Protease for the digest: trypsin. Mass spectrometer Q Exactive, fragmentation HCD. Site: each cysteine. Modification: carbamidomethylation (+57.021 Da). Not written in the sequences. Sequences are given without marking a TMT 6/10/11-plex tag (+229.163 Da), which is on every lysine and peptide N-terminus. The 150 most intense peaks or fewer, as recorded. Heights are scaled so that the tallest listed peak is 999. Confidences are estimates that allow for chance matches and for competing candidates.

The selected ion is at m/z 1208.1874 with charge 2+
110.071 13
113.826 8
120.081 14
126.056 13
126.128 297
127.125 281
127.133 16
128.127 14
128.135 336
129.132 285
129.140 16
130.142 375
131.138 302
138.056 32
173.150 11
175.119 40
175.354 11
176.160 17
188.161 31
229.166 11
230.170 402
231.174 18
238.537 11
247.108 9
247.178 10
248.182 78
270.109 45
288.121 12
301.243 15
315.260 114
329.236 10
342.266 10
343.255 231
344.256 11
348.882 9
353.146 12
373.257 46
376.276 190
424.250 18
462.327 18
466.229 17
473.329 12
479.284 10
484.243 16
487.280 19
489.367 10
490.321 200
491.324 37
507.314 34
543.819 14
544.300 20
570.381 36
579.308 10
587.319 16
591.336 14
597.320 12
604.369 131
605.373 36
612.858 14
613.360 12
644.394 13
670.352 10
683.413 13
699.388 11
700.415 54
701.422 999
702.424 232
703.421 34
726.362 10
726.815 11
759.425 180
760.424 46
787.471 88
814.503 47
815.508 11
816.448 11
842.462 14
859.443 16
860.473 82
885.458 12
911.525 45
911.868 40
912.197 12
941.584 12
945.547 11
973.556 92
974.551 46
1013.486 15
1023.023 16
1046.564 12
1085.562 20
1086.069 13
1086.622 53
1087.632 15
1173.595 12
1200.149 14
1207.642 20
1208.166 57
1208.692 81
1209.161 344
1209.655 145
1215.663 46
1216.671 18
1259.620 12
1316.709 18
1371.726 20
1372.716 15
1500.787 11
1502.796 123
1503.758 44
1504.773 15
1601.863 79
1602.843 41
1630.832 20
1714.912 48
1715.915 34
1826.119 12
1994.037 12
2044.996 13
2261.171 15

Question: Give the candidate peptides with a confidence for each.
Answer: IFPGDTILETGEVIPPMK [99%]

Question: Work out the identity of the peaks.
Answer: [(120.081, "immonium F"), (126.128, "reporter ion"), (127.125, "reporter ion"), (127.133, "reporter ion"), (128.127, "reporter ion"), (128.135, "reporter ion"), (129.132, "reporter ion"), (129.140, "reporter ion"), (130.142, "reporter ion"), (131.138, "reporter ion"), (230.170, "whole tag"), (231.174, "whole tag 13C"), (270.109, "internal-PGD"), (288.121, "internal-ETG"), (315.260, "a1"), (343.255, "b1"), (344.256, "b1 13C"), (376.276, "y1"), (462.327, "a2"), (484.243, "internal-PGDTI"), (490.321, "b2"), (491.324, "b2 13C"), (507.314, "y2"), (597.320, "internal-PGDTIL"), (604.369, "y3"), (605.373, "y3 13C"), (644.394, "b4"), (683.413, "y4-H2O"), (701.422, "y4"), (702.424, "y4 13C"), (759.425, "b5"), (760.424, "b5 13C"), (814.503, "y5"), (815.508, "y5 13C"), (842.462, "b6-H2O"), (860.473, "b6"), (973.556, "b7"), (974.551, "b7 13C"), (1502.796, "b12"), (1601.863, "b13")]

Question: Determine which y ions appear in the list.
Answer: y1, y2, y3, y4 and y5.

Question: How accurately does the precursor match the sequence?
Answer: Computed m/z 1208.1841, giving +2.7 ppm error.